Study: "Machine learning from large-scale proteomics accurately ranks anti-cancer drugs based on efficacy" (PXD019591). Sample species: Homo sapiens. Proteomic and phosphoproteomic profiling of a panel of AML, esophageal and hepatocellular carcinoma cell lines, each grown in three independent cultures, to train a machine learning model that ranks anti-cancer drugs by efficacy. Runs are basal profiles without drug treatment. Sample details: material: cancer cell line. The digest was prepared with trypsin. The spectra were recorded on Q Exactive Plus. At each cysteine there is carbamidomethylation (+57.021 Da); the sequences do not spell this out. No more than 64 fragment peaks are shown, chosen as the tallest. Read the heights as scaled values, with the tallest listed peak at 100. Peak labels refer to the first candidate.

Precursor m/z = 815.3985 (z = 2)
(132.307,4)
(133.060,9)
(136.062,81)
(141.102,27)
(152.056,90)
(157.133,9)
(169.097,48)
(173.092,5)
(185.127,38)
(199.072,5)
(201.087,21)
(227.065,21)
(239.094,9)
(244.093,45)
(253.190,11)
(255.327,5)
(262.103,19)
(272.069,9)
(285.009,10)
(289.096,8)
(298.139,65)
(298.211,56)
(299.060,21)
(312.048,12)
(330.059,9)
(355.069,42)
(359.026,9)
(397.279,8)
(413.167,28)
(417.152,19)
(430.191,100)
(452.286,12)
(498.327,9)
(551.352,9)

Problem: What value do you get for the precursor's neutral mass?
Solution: Evaluating 2 × (m/z − 1.00728) gives 1628.782 Da.

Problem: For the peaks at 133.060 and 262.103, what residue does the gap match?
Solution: The interval measures 129.043 and matches glutamate (E), residue mass 129.043.

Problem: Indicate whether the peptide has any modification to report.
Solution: Nope.

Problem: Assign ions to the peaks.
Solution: 133.060 y1, 157.133 a2, 185.127 b2, 244.093 y2-H2O, 262.103 y2, 298.139 int PAE, 298.211 b3, 397.279 b4, 413.167 y4-NH3, 417.152 int QCQ, 430.191 y4, 498.327 b5, 551.352 b6-H2O

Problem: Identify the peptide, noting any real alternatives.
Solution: ALLVTASQCQQPAEN (prob. 0.99)

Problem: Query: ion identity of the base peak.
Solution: That's y4 at m/z 430.191, in other words the last 4 residues (PAEN), charge 1+.